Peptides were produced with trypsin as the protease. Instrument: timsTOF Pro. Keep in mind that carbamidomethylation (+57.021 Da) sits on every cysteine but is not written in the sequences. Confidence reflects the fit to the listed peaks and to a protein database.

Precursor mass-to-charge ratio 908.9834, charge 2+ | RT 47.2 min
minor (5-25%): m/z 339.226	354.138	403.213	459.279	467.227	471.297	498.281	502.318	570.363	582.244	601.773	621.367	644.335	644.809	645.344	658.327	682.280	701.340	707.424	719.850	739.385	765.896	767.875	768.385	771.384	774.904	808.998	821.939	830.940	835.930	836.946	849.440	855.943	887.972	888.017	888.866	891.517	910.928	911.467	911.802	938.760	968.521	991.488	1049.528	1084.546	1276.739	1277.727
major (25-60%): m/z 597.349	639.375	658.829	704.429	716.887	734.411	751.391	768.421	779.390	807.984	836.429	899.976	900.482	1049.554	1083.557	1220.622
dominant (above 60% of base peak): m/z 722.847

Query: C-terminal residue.
It is lysine (K).

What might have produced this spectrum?
VGIDLVHDTVEHELIK
Estimated confidence: 0.99

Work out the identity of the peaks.
354.138 int HDT, 498.281 b(5), 502.318 y(4), 597.349 b(6), 621.367 y(5)-H2O, 639.375 y(5), 658.327 b(12)++, 716.887 y(12)++, 722.847 b(13)++, 734.411 b(7), 751.391 y(6)-NH3, 768.421 y(6), 779.390 b(14)++, 821.939 y(14)-H2O++, 830.940 y(14)++, 835.930 b(15)++, 836.429 b(15)++ iso1, 849.440 b(8), 899.976 precursor-H2O++, 900.482 precursor-NH3++, 968.521 y(8), 1049.554 b(10), 1083.557 y(9), 1220.622 y(10)

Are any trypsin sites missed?
No.